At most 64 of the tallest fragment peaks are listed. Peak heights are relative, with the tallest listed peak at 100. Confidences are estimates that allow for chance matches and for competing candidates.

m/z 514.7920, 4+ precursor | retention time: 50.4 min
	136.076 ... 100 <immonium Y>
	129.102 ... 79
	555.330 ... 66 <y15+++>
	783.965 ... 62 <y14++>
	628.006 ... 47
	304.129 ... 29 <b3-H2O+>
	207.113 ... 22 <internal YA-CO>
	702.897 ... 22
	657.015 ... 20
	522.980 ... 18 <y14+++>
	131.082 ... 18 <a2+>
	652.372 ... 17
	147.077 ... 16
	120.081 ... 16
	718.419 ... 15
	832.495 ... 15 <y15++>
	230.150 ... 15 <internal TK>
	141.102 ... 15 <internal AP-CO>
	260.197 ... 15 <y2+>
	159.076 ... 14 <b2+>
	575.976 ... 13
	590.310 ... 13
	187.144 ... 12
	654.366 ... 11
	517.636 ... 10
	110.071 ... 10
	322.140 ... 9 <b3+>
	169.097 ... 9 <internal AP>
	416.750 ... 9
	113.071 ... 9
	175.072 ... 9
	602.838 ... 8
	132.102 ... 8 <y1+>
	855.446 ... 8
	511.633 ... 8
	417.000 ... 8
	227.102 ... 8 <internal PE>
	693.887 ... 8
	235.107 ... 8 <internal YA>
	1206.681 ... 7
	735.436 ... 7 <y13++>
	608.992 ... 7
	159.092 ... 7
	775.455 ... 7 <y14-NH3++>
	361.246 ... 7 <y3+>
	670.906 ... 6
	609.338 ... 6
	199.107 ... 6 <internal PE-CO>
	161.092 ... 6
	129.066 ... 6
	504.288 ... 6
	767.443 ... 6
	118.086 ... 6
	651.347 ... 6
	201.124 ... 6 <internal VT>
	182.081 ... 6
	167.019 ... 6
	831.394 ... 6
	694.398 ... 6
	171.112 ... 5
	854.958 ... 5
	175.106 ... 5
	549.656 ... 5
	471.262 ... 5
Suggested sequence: GTYAPPEVPRSKALEVTKL
Match probability: 99%
Chemical formula: C93H154N24O28
Error: +1.2 ppm
Matched intensity: 49%
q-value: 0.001
Taxon: Homo sapiens
Precursor neutral mass: 2055.139 Da
Residues whose order the peaks leave open: G1-T2, E7-V16

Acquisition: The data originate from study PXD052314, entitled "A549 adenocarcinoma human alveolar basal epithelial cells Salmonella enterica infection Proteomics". The study's record names Escherichia coli and Homo sapiens. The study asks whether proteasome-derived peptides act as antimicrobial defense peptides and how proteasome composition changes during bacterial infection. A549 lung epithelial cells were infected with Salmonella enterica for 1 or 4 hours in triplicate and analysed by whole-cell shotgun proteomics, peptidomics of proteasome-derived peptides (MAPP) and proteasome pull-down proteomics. Conditions of this sample: strain: A549; material: cells. The samples were not digested with a protease. The spectra come from Orbitrap Exploris 480, and fragmentation was by HCD.